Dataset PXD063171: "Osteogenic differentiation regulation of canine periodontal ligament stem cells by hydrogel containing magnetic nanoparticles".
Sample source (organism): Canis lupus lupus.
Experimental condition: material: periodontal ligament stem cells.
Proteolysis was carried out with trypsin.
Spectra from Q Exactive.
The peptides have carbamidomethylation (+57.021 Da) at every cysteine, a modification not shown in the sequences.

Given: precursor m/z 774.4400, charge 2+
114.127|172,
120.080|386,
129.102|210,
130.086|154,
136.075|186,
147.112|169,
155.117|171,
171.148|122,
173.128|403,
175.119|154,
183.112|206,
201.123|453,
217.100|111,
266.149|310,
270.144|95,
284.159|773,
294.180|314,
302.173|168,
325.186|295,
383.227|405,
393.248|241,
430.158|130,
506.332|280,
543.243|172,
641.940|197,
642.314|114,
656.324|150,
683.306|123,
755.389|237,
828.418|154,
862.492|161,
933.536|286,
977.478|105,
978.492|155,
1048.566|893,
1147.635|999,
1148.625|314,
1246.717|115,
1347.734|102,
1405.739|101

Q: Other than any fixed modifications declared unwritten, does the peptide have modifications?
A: Nope.

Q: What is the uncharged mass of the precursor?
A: 1546.865 Da, from (m/z − 1.00728) × 2.

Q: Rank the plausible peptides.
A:
1. LSTVVDADQILVFK: 0.99

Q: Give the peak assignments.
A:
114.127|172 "?",
120.080|386 "Imm-F",
129.102|210 "y1-H2O",
130.086|154 "y1-NH3",
136.075|186 "?",
147.112|169 "y1",
155.117|171 "?",
171.148|122 "?",
173.128|403 "a2",
175.119|154 "?",
183.112|206 "b2-H2O",
201.123|453 "b2",
217.100|111 "?",
266.149|310 "?",
270.144|95 "?",
284.159|773 "b3-H2O",
294.180|314 "y2",
302.173|168 "b3",
325.186|295 "?",
383.227|405 "b4-H2O",
393.248|241 "y3",
430.158|130 "internal DADQ",
506.332|280 "y4",
543.243|172 "?",
641.940|197 "?",
642.314|114 "?",
656.324|150 "?",
683.306|123 "?",
755.389|237 "?",
828.418|154 "?",
862.492|161 "y7",
933.536|286 "y8",
977.478|105 "?",
978.492|155 "?",
1048.566|893 "y9",
1147.635|999 "y10",
1148.625|314 "?",
1246.717|115 "y11",
1347.734|102 "y12",
1405.739|101 "?"

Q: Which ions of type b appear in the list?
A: b2 and b3.

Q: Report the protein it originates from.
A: ATP-binding cassette sub-family B member 6 (ABCB6, A0A8C0TSD5), residues 917 to 930; it is shared, with other genes numbering 3.

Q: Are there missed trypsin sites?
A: Zero missed sites.